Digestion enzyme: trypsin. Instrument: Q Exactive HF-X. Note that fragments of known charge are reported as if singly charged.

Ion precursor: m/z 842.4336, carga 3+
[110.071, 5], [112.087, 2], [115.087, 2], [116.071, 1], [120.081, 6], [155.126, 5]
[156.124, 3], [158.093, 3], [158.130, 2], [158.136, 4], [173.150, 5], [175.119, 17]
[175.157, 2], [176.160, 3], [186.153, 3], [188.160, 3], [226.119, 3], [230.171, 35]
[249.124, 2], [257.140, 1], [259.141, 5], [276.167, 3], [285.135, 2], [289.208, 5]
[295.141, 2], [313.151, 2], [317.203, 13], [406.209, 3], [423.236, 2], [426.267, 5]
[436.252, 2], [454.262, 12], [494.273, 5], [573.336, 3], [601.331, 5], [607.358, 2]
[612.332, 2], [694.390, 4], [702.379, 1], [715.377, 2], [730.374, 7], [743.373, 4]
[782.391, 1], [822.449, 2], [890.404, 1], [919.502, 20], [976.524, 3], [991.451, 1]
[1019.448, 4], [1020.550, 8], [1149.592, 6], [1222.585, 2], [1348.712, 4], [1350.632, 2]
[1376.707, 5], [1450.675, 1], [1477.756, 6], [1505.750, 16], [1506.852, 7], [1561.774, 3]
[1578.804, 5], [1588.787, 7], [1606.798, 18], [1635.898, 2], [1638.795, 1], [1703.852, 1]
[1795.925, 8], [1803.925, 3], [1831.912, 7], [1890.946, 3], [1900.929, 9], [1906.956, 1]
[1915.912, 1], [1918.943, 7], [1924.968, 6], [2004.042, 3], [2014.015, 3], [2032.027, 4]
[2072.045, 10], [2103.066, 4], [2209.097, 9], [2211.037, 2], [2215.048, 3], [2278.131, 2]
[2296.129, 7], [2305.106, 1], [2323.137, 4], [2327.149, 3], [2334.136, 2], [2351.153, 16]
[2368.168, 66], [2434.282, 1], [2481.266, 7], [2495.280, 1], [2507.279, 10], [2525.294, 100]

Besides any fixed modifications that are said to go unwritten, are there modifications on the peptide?
Yes. Modification list: a TMT 6/10/11-plex tag on the N-terminus, carbamidomethylation on C5 and a TMT 6/10/11-plex tag on K7.

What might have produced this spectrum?
(tmt)-SHFEC(cam)EK(tmt)ETPQSLAFTR [99%]

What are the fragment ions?
y1: 175.119
y2: 276.167
y3: 423.236
y4: 494.273
y5: 607.358
y6: 694.390
y7: 822.449
y8: 919.502
y9: 1020.550
y10: 1149.592
y11: 1506.852
y12: 1635.898
y13: 1795.925
y14: 1924.968
y15: 2072.045
y16: 2209.097
b1: 317.203
b2: 454.262
b3: 601.331
b4: 730.374
b5: 890.404
b6: 1019.448
b7: 1376.707
b8: 1505.750
b9: 1606.798
b10: 1703.852
b11: 1831.912
b12: 1918.943
b13: 2032.027
b14: 2103.066
y1-17: 158.093
y2-17: 259.141
y3-17: 406.209
y14-18: 1906.956
b2-18: 436.252
b9-18: 1588.787
b12-18: 1900.929
b13-18: 2014.015
b16-17: 2334.136
a1: 289.208
a2: 426.267
a3: 573.336
a4: 702.379
a6: 991.451
a7: 1348.712
a8: 1477.756
a9: 1578.804
a11: 1803.925
a12: 1890.946
a13: 2004.042
parent: 2525.294
internal PQ: 226.119
internal FT: 249.124
internal HF-28: 257.140
internal HF: 285.135
internal PQS-18: 295.141
internal PQS: 313.151
imm(H): 110.071
imm(R-17): 112.087
imm(F): 120.081
cleaved tag: 230.171

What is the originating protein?
Tight junction protein 2 (TJP2, Q9UDY2), residues 611 to 627.

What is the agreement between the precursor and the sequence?
The calculated m/z comes out at 842.4335, for an error of +0.1 ppm.